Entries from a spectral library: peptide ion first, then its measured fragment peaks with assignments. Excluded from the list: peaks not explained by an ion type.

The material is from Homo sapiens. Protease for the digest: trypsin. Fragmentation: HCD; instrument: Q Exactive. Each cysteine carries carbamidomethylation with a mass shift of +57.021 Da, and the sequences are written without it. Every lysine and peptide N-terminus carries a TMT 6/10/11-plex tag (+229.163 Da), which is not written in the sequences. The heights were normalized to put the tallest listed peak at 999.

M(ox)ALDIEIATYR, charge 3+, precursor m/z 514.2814
102.055 279 immonium E
136.076 272 immonium Y
158.093 62 y1-17
175.119 324 y1
230.171 268 tag ion
237.125 124 internal TY-28
265.119 35 internal TY
321.157 160 y2-17
338.183 114 y2
377.206 156 b1
384.246 110 b2-64
420.249 59 a2
422.204 50 y3-17
439.231 342 y3
448.243 403 b2
492.259 39 y4-18
497.330 104 b3-64
510.268 640 y4
561.327 190 b3
612.357 999 b4-64
623.354 494 y5
676.356 733 b4
725.439 126 b5-64
734.380 115 y6-18
752.392 194 y6
789.435 137 b5
865.480 35 y7
918.475 104 b6
Probability correct: 99%

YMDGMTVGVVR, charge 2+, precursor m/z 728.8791
104.053 35 immonium M
112.088 55 immonium R-17
136.076 35 immonium Y
158.092 92 y1-17
175.119 565 y1
201.124 18 internal TV
230.171 999 tag ion
256.167 15 internal VGV
257.161 130 y2-17
258.146 45 internal TVG
274.188 50 y2
290.120 16 internal GMT
365.240 165 a1
393.234 252 b1
413.254 45 y4-17
496.284 40 a2
524.276 88 b2
529.347 55 y5
630.394 45 y6
639.302 397 b3
696.325 143 b4
719.870 36 prec-18^2
799.369 61 a5
801.435 15 y8-17
818.456 813 y8
827.365 226 b5
910.404 106 b6-18
928.415 224 b6
933.481 118 y9
1009.471 39 b7-18
1027.486 92 b7
1064.527 208 y10
1084.504 335 b8
1155.577 19 a9
1183.565 103 b9
Probability correct: 99%

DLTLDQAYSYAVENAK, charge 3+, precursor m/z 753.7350
101.071 90 immonium Q
102.055 100 immonium E
136.076 999 immonium Y
201.124 59 internal LD-28
207.113 37 internal AY-28
223.108 72 internal YS-28
229.118 111 internal LD
230.171 508 tag ion
233.093 58 internal YS-18
235.108 54 internal AY
244.093 160 internal DQ
251.103 113 internal YS
304.129 60 internal AYS-18
322.141 60 internal AYS
345.197 62 b1
357.176 33 internal LDQ
376.276 755 y1
447.314 234 y2
503.284 51 y7-18^2
541.322 60 b3-18
559.330 278 b3
561.359 280 y3
672.412 327 b4
690.402 350 y4
787.441 421 b5
789.465 217 y5
860.507 138 y6
887.504 45 a6
915.501 320 b6
986.537 368 b7
1023.575 50 y7
1110.595 49 y8
1149.597 51 b8
1218.626 151 b9-18
1236.635 42 b9
Probability correct: 99%

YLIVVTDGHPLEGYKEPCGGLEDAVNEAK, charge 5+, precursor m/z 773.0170
102.056 105 immonium E
110.072 753 immonium H
133.044 62 immonium C(cam)
136.076 347 immonium Y
216.099 55 internal NE-28
226.084 57 internal NE-18
230.171 634 tag ion
244.094 67 internal NE
376.277 999 y1
393.231 96 b1
447.314 573 y2
558.347 54 y3-18
576.359 219 y3
614.352 188 b9^2
619.405 210 b3
673.375 160 y4-17
690.400 431 y4
707.395 67 internal EGYK
715.406 58 b15^3
718.477 218 b4
758.431 130 b16^3
783.939 103 b12^2
817.549 127 b5
882.140 121 b20^3
962.843 57 b22^3
1001.193 198 b23^3
1024.869 65 b24^3
1033.615 120 b7
1072.617 61 b15^2
1090.641 87 b8
1137.130 62 b16^2
1227.706 82 b9
Probability correct: 99%

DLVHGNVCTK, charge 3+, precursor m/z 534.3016
110.072 709 immonium H
133.043 92 immonium C(cam)
230.171 999 tag ion
345.198 88 b1
347.709 92 b4^2
376.220 92 b5^2
376.276 380 y1
430.287 33 a2
433.242 150 b6^2
458.282 146 b2
477.325 122 y2
529.356 41 a3
557.351 339 b3
637.357 142 y3
907.494 43 y6
Probability correct: 99%